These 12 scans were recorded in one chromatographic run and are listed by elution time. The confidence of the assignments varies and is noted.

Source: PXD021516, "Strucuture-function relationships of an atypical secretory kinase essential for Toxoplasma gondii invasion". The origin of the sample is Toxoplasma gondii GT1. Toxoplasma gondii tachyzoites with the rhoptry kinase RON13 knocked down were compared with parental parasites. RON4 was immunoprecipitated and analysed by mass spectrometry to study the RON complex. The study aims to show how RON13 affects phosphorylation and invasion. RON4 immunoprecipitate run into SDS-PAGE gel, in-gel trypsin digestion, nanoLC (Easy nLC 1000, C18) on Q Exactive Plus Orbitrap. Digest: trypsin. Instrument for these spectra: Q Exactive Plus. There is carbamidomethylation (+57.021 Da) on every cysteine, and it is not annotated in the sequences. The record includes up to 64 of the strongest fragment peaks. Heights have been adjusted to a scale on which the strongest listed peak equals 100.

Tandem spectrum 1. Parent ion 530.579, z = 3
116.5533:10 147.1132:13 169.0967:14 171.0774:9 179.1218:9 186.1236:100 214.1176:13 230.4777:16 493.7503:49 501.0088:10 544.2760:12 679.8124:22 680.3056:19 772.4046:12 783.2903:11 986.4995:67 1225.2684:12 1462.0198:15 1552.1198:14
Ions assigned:
mz,ion
147.1132,y1
986.4995,y8
493.7503,y8++
544.2760,y9++
214.1176,b2
679.8124,y11-H2O++
680.3056,y11-NH3++
186.1236,a2
Possible peptides: {"NVECTPEQERAEK": 0.90}
Bonds covered: 4 of 12
Organism: Toxoplasma gondii
Observed mass: 1588.715 Da
Order not fixed by the main ion series: N1-V2, E3-C4, P6-E12

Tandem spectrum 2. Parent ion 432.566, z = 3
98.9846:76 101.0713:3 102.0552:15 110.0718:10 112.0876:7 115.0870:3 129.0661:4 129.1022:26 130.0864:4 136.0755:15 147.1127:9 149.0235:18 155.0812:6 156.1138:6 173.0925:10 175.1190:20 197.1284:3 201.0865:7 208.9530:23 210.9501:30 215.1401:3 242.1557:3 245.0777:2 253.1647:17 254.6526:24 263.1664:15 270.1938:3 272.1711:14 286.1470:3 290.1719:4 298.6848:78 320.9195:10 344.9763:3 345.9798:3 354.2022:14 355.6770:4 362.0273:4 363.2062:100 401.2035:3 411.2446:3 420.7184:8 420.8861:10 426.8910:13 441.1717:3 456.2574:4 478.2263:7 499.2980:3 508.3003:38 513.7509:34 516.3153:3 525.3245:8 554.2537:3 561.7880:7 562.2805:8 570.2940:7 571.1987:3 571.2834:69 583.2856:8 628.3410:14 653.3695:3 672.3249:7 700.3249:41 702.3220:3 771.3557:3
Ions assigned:
mz,ion
175.1190,y1
272.1711,y2
525.3245,y4
263.1664,y4++
298.6848,y5++
363.2062,y6++
420.7184,y7++
513.7509,y9++
270.1938,b2
456.2574,b4
571.2834,b5
286.1470,b5++
700.3249,b6
771.3557,b7
411.2446,y3-NH3
508.3003,y4-NH3
254.6526,y4-NH3++
290.1719,y5-NH3++
354.2022,y6-H2O++
583.2856,y10-NH3++
253.1647,b2-NH3
554.2537,b5-NH3
426.8910,precursor-NH3+++
173.0925,int EA-CO
201.0865,int EA
245.0777,int ED
102.0552,immonium E
112.0876,immonium R-NH3
Possible peptides: {"LRGEDEAPRPR": 0.99}
Bonds covered: 7 of 10
Organism: Toxoplasma gondii
Observed mass: 1294.676 Da
Order not fixed by the main ion series: L1-R2, G3-E4, P8-R9

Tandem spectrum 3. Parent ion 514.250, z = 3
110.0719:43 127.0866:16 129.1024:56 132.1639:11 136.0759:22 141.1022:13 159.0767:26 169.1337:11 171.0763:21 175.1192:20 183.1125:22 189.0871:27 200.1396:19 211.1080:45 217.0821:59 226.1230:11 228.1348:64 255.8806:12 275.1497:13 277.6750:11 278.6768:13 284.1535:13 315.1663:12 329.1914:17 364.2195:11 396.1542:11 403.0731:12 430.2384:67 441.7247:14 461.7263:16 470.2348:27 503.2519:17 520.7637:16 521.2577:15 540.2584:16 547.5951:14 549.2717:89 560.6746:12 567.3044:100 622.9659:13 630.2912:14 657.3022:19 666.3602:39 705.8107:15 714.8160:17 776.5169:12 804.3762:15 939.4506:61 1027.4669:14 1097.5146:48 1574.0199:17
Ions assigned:
mz,ion
175.1192,y1
329.1914,y3
430.2384,y4
567.3044,y5
284.1535,y5++
666.3602,y6
441.7247,y8++
939.4506,y9
470.2348,y9++
520.7637,y10++
1097.5146,y11
549.2717,y11++
657.3022,y13++
228.1348,b2
315.1663,b3
275.1497,y5-H2O++
461.7263,y9-NH3++
540.2584,y11-H2O++
705.8107,y14-NH3++
211.1080,b2-NH3
200.1396,a2
159.0767,int GT
189.0871,int SE-CO
217.0821,int SE
110.0719,immonium H
Possible peptides: {"LNSEGTGSEVHTGPR": 0.99}
Bonds covered: 11 of 14
Organism: Toxoplasma gondii
Observed mass: 1539.728 Da
Order not fixed by the main ion series: L1-N2, S8-E9, G13-P14

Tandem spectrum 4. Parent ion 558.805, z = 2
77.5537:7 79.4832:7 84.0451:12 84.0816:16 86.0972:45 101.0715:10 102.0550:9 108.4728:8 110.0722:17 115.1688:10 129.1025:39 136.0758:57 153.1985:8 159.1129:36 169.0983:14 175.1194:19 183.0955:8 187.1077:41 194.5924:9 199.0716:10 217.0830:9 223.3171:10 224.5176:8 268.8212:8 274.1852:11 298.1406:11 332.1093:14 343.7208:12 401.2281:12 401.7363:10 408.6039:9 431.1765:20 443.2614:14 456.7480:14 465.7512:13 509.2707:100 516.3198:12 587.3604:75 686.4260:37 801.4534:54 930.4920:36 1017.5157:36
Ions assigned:
mz,ion
175.1194,y1
274.1852,y2
516.3198,y4
587.3604,y5
686.4260,y6
343.7208,y6++
801.4534,y7
401.2281,y7++
930.4920,y8
465.7512,y8++
1017.5157,y9
509.2707,y9++
187.1077,b2
431.1765,b4
456.7480,y8-H2O++
169.0983,b2-H2O
298.1406,b3-H2O
159.1129,a2
332.1093,int SED
84.0451,immonium E-H2O
84.0816,immonium K-NH3
102.0550,immonium E
Possible peptides: {"VSEDVANKVR": 0.99}
Bonds covered: 8 of 9
Organism: Toxoplasma gondii
Observed mass: 1115.595 Da
Order not fixed by the main ion series: N7-K8

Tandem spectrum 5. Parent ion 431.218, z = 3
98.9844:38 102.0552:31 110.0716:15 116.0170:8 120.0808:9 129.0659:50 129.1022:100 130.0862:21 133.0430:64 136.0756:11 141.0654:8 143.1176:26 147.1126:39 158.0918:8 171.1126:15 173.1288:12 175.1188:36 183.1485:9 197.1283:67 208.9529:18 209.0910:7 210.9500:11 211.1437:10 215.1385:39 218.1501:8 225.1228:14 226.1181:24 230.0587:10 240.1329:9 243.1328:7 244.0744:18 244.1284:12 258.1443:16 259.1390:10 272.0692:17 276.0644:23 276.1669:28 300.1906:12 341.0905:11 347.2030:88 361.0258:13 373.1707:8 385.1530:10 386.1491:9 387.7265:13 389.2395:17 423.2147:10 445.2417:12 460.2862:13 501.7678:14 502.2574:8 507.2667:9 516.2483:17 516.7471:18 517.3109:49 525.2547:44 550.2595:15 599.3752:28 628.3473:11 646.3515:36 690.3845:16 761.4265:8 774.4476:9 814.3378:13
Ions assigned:
mz,ion
175.1188,y1
276.1669,y2
347.2030,y3
460.2862,y4
517.3109,y5
646.3515,y6
774.4476,y7
387.7265,y7++
445.2417,y8++
525.2547,y9++
243.1328,b2
158.0918,y1-NH3
259.1390,y2-NH3
628.3473,y6-H2O
516.2483,y9-H2O++
516.7471,y9-NH3++
225.1228,b2-H2O
385.1530,b3-H2O
814.3378,b7-H2O
550.2595,b10-H2O++
102.0552,a1
215.1385,a2
373.1707,int DKE
133.0430,immonium C(cam)
Possible peptides: {"ELCDKEGLATR": 0.90}
Bonds covered: 9 of 10
Observed mass: 1290.632 Da
Order not fixed by the main ion series: E1-L2

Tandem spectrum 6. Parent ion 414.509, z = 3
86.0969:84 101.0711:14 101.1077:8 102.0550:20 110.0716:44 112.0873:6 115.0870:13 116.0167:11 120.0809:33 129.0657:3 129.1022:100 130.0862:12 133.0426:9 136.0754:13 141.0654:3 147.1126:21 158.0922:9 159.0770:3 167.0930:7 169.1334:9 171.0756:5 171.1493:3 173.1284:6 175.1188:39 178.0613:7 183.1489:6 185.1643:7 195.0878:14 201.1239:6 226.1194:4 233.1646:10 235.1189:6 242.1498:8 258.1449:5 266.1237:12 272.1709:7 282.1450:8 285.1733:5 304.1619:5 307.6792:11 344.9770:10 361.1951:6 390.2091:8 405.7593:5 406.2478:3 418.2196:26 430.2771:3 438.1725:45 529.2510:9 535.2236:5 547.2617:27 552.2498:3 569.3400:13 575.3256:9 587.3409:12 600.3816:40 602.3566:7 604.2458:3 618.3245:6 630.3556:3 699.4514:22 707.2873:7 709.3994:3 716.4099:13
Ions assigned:
mz,ion
175.1188,y1
361.1951,y2
418.2196,y3
547.2617,y4
707.2873,y5
266.1237,b2
438.1725,b4
535.2236,b5
158.0922,y1-NH3
529.2510,y4-H2O
101.0711,immonium Q
102.0550,immonium E
110.0716,immonium H
112.0873,immonium R-NH3
133.0426,immonium C(cam)
Possible peptides: {"HQGDPCEGWR": 0.99}
Bonds covered: 7 of 9
Organism: Toxoplasma gondii
Observed mass: 1240.505 Da
Order not fixed by the main ion series: H1-Q2, G3-D4

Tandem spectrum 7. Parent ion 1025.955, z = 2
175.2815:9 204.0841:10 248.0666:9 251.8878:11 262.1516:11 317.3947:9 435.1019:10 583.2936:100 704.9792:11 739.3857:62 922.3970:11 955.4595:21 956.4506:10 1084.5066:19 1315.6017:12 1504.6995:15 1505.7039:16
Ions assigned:
mz,ion
262.1516,y2
583.2936,y5
739.3857,y7
955.4595,y9
1084.5066,y10
1504.6995,y14
1505.7039,y14 M+1
Possible peptides: {"SEDGSAGSYLETDGVPSHSR": 0.90}
Bonds covered: 6 of 19
Organism: Toxoplasma gondii
Observed mass: 2049.895 Da
Order not fixed by the main ion series: S1-A6, G7-L10, T12-D13, G14-V15, P16-H18, S19-R20

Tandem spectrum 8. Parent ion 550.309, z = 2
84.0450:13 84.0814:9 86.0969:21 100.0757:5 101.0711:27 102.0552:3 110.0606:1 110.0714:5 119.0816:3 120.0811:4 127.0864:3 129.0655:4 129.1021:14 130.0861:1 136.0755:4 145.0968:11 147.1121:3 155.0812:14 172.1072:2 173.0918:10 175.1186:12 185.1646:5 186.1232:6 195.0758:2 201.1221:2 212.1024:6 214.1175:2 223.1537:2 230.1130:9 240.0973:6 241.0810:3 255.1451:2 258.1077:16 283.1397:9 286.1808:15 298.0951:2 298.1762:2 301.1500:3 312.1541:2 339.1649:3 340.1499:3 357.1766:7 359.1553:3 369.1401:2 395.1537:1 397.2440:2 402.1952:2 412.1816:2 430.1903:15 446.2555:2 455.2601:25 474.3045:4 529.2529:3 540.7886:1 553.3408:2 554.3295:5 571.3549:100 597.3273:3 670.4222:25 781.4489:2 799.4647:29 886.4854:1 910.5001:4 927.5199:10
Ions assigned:
mz,ion
175.1186,y1
474.3045,y4
571.3549,y5
286.1808,y5++
670.4222,y6
799.4647,y7
927.5199,y8
173.0918,b2
301.1500,b3
430.1903,b4
553.3408,y5-H2O
554.3295,y5-NH3
781.4489,y7-H2O
910.5001,y8-NH3
455.2601,y8-H2O++
155.0812,b2-H2O
283.1397,b3-H2O
412.1816,b4-H2O
145.0968,a2
402.1952,a4
201.1221,int SL
212.1024,int TQ-H2O
230.1130,int TQ
240.0973,int QE-H2O
258.1077,int QE
298.1762,int PSL
339.1649,int QEV-H2O
357.1766,int QEV
359.1553,int TQE
397.2440,int VPSL
84.0450,immonium E-H2O
86.0969,immonium L/I
101.0711,immonium Q
102.0552,immonium E
Possible peptides: {"ATQEVPSLVR": 0.99}
Bonds covered: 6 of 9
Organism: Toxoplasma gondii
Observed mass: 1098.603 Da
Order not fixed by the main ion series: A1-T2, S7-V9

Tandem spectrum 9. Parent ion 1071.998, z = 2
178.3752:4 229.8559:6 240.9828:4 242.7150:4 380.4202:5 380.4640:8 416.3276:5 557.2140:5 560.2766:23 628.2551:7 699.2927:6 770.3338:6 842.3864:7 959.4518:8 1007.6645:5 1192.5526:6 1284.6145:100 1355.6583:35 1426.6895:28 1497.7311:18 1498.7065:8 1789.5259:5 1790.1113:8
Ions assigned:
mz,ion
560.2766,y5
959.4518,y10
1284.6145,y13
1355.6583,y14
1426.6895,y15
1497.7311,y16
557.2140,b6-H2O
628.2551,b7-H2O
699.2927,b8-H2O
770.3338,b9-H2O
Possible peptides: {"ETATGDAAAAPVEAAAADQGEAR": 0.90}
Bonds covered: 6 of 22
Organism: Toxoplasma gondii
Observed mass: 2141.981 Da
Order not fixed by the main ion series: E1-A7, P11-E13, A14-D18, Q19-R23

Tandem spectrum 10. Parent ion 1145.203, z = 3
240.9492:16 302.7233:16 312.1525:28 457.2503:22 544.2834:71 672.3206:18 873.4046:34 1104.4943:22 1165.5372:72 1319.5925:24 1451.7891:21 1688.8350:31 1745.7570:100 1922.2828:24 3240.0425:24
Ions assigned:
mz,ion
457.2503,y4
544.2834,y5
1104.4943,y10
1319.5925,y13
1745.7570,y18
873.4046,y18++
1165.5372,b12
1688.8350,b17
672.3206,b14-H2O++
312.1525,int PVD
Possible peptides: {"ASFGTSAGDKGWPVDLVPNGSAGSAATSWDSPNAR": 0.60, "none of these": 0.40}
Observed mass: 3432.587 Da

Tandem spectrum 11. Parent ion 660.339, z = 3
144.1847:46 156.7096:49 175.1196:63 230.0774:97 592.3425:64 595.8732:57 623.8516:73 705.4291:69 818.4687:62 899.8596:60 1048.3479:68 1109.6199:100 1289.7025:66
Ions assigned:
mz,ion
592.3425,y5
705.4291,y6
623.8516,y11++
230.0774,b2
Possible peptides: {"NDDAFVAHGAYLLFNAIK": 0.90}
Bonds covered: 4 of 17
Organism: Toxoplasma gondii
Observed mass: 1977.995 Da
Order not fixed by the main ion series: N1-D2, D3-A7, H8-L12, F14-K18

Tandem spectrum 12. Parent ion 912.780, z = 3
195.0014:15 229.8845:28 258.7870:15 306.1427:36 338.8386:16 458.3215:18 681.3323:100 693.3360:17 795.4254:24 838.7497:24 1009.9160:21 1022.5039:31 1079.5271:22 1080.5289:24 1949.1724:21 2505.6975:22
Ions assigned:
mz,ion
681.3323,y7
1022.5039,y10
1079.5271,y11
306.1427,b3
1080.5289,y11 M+1
Possible peptides: {"AYALPLCELPWDDLGPMLGSGTFGR": 0.60, "none of these": 0.40}
Observed mass: 2735.318 Da